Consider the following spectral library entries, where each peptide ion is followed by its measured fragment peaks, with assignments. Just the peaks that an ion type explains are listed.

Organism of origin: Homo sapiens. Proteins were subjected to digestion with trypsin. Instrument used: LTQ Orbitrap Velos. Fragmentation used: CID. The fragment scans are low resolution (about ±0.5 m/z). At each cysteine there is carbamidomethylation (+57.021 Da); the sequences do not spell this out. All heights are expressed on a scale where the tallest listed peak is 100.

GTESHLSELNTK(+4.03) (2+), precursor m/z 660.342
BEGIN PEAKS
512.19 16 b5;
581.43 17 y10^2;
625.35 100 b6;
626.34 28 b6 M+1;
694.33 20 b7-18;
695.38 61 y6;
696.38 31 y6 M+1;
808.42 58 y7;
809.49 28 y7 M+1;
823.43 16 b8-18;
945.60 15 y8
END PEAKS
Confidence in the match: confident

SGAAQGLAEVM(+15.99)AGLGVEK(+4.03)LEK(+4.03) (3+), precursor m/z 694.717
BEGIN PEAKS
649.55 11 y12^2;
749.49 56 y14^2;
806.10 23 y15^2;
834.33 100 y16^2;
884.36 8 b10;
898.69 57 y17^2;
934.14 51 y18^2
END PEAKS
Confidence in the match: confident

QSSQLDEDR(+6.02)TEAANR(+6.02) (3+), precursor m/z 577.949
BEGIN PEAKS
414.26 19 b4-17;
415.34 49 y7^2;
437.21 27 y4;
463.87 8 y8-18^2;
472.83 64 y8^2;
527.22 8 b5-17;
528.29 29 y9-18^2;
537.33 83 y9^2;
548.33 8 y5-18;
585.93 8 y10-18^2;
594.81 100 y10^2;
641.23 21 b6-18;
651.10 71 y11^2;
667.28 12 y6;
715.50 13 y12^2;
758.74 45 y13^2;
770.36 9 b7-18;
802.57 8 y14^2
END PEAKS
Confidence in the match: confident

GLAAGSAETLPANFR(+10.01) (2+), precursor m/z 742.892
BEGIN PEAKS
439.07 4 b6-18;
510.25 5 b7-18;
613.33 16 y12-18^2;
614.28 100 y5;
615.30 20 y5 M+1;
622.35 3 y12^2;
639.31 5 b8-18;
657.38 5 b8;
658.32 3 b8 M+1;
758.35 3 b9;
828.43 22 y7;
829.39 8 y7 M+1;
853.36 21 b10-18;
854.39 11 b10-18 M+1;
871.35 19 b10;
872.39 10 b10 M+1;
957.44 17 y8;
958.38 7 y8 M+1;
1028.39 8 y9;
1029.37 4 y9 M+1;
1115.44 5 y10;
1154.44 3 y11-18;
1172.47 6 y11;
1173.54 3 y11 M+1
END PEAKS
Confidence in the match: confident